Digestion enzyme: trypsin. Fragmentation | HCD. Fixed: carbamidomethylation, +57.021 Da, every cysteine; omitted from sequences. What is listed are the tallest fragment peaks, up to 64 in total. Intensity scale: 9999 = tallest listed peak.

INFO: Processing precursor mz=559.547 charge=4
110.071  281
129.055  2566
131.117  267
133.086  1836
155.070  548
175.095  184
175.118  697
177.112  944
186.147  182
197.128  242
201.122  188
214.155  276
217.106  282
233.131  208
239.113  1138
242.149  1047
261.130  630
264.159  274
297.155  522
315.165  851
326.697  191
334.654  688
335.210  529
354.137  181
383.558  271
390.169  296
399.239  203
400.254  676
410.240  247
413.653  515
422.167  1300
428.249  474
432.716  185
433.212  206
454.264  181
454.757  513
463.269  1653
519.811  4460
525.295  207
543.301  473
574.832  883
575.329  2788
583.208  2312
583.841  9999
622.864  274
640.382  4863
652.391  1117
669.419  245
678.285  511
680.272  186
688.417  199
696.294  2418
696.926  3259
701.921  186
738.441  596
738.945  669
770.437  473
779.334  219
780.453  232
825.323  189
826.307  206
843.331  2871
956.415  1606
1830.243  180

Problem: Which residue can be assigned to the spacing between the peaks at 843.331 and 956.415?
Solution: The gap comes to 113.084. The residue that fits is leucine or isoleucine (L/I), residue mass 113.084.

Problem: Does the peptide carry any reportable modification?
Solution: Yes. What should be reported: oxidation on M7.

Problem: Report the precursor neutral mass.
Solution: Take the m/z, subtract 1.00728, multiply what remains by 4, and you get 2234.159 Da.

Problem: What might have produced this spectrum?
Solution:
* THDNDLM[Oxidation]LLQLQQPARIGR - 99%

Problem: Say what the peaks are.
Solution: 583.841 y10++ | 640.382 y11++ | 519.811 y9++ | 696.926 y12++ | 843.331 b7 | 575.329 y10-NH3++ | 696.294 b6 | 583.208 b5 | 463.269 y8++ | 956.415 b8 | 422.167 b7++ | 239.113 b2 | 652.391 y6-NH3 | 242.149 int LQ | 175.118 y1 | 738.945 y13-CH4SO++ isotope | 738.441 y13-CH4SO++ | 335.210 y6++ | 297.155 int QPA | 413.653 b7-NH3++ | 454.757 y8-NH3++ | 678.285 b6-H2O | 770.437 y13++ | 110.071 immonium H | 214.155 int LQ-CO | 669.419 y6 | 780.453 y7-NH3 | 779.334 b7-CH4SO | 826.307 b7-NH3 | 399.239 y7++ | 688.417 y12-NH3++ | 326.697 y6-NH3++ | 825.323 b7-H2O | 354.137 b3

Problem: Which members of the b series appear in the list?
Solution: b2, b3, b5, b6, b7 and b8.

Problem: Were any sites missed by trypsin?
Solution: The missed-cleavage count is 1, with no cut after R16.

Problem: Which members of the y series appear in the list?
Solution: y1, y6, y7, y8, y9, y10, y11, y12 and y13.

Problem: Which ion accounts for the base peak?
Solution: m/z 583.841 is y10++: the last 10 residues (QLQQPARIGR), charge 2+.